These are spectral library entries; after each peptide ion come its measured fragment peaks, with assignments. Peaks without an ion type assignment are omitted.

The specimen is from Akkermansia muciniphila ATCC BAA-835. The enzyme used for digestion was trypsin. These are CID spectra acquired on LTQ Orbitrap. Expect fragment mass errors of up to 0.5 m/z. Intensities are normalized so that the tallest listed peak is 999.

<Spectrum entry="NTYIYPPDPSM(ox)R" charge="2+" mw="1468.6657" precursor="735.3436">
<peakList>
  <Peak mz="1295.40" intensity="11" label="b11"/>
  <Peak mz="1091.33" intensity="102" label="y9"/>
  <Peak mz="978.30" intensity="354" label="y8"/>
  <Peak mz="815.32" intensity="999" label="y7"/>
  <Peak mz="752.19" intensity="30" label="b6"/>
  <Peak mz="726.41" intensity="45" label="precursor-18(2+)"/>
  <Peak mz="700.10" intensity="24" label="y6-18"/>
  <Peak mz="655.14" intensity="394" label="b5"/>
  <Peak mz="637.08" intensity="156" label="b5-18"/>
  <Peak mz="627.74" intensity="53" label="y10(2+)"/>
  <Peak mz="379.07" intensity="91" label="b3"/>
</peakList>
</Spectrum>
Match probability: 99%

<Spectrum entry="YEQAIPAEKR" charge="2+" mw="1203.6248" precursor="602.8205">
<peakList>
  <Peak mz="912.42" intensity="309" label="y8"/>
  <Peak mz="903.14" intensity="58" label="b8 13C"/>
  <Peak mz="902.29" intensity="330" label="b8"/>
  <Peak mz="785.38" intensity="77" label="y7 13C"/>
  <Peak mz="784.37" intensity="619" label="y7"/>
  <Peak mz="714.31" intensity="93" label="y6 13C"/>
  <Peak mz="713.31" intensity="655" label="y6"/>
  <Peak mz="594.09" intensity="322" label="precursor-18(2+)"/>
  <Peak mz="521.24" intensity="95" label="y9(2+)"/>
  <Peak mz="503.33" intensity="52" label="y4"/>
  <Peak mz="493.13" intensity="74" label="b4 13C"/>
  <Peak mz="492.01" intensity="993" label="b4"/>
  <Peak mz="474.06" intensity="67" label="b4-18"/>
  <Peak mz="464.11" intensity="79" label="a4"/>
  <Peak mz="456.73" intensity="699" label="y8(2+)"/>
  <Peak mz="303.24" intensity="999" label="y2"/>
  <Peak mz="292.98" intensity="301" label="b2"/>
  <Peak mz="285.17" intensity="58" label="y2-18"/>
  <Peak mz="265.10" intensity="149" label="a2"/>
  <Peak mz="175.00" intensity="143" label="y1"/>
</peakList>
</Spectrum>
Match probability: 99%